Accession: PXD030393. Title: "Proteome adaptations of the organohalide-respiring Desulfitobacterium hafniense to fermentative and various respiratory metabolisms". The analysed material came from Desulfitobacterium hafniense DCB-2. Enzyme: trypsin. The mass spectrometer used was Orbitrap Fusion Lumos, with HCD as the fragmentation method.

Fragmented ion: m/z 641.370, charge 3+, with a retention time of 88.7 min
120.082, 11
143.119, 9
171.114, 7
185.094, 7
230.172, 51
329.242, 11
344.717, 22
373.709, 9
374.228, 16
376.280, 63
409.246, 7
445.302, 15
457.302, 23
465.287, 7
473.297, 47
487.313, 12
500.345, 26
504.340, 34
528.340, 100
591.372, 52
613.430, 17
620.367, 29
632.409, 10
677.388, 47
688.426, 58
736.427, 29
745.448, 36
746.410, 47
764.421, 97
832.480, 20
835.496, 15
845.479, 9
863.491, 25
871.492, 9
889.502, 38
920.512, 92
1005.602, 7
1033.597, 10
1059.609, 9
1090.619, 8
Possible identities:
1. (+229.16)-GSVFGSVGLGSGPSQK(+229.16) 0.99
Molecular formula: C79[13C]8H142N20[15N]2O26 | Bond coverage: 14 of 15 | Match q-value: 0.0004 | Protein: tRNA 2-selenouridine synthase (Dhaf_3130, B8G092) | Position in protein: 176-191
Assignments: 376.280 y1; 504.340 y2; 591.372 y3; 688.426 y4; 344.717 y4++; 745.448 y5; 832.480 y6; 889.502 y7; 1059.609 y9; 374.228 b2; 473.297 b3; 620.367 b4; 677.388 b5; 764.421 b6; 863.491 b7; 920.512 b8; 1033.597 b9; 1090.619 b10; 487.313 y2-NH3; 871.492 y7-H2O; 746.410 b6-H2O; 845.479 b7-H2O; 445.302 a3; 736.427 a6; 835.496 a7; 1005.602 a9; 143.119 int(GL-CO); 171.114 int(GL); 185.094 int(PS); 120.082 imm. F; 230.172 whole tag